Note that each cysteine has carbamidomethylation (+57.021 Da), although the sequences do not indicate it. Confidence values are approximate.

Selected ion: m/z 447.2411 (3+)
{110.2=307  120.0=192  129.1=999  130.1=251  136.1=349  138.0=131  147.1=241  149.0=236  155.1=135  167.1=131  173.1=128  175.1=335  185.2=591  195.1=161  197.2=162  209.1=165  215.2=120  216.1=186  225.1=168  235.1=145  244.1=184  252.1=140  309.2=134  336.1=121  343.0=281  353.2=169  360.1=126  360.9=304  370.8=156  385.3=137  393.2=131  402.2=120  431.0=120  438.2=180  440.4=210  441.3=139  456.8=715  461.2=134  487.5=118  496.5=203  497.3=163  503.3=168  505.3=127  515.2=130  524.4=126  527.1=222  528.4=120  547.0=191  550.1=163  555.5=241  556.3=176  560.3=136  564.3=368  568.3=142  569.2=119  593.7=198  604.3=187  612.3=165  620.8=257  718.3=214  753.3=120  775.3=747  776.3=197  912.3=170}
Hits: {"VLTNHGNTTNLR": "99%"}
Mods: none
Precursor mass error: +0.8 ppm
Bonds covered: 9 of 11
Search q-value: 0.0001
Source protein: DREF transcription factor (Dref, O96083)
Location: 65-76
Precursor neutral mass: 1338.701 Da
Order taken from the database: T3-N4, N10-L11
Peak labels:
110.2 imm. H
175.1 y1
185.2 a2
195.1 b2-H2O
402.2 y3
456.8 y8^2
503.3 y4
564.3 y10^2
604.3 y5
620.8 y11^2
718.3 y6
775.3 y7
776.3 y7 iso1
912.3 y8

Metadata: Species listed for the study: Drosophila melanogaster and Homo sapiens. Sample details: strain: S2. Peptides were produced with trypsin as the protease. Run on Orbitrap Fusion. MS2 resolution: low (0.5 m/z tolerance).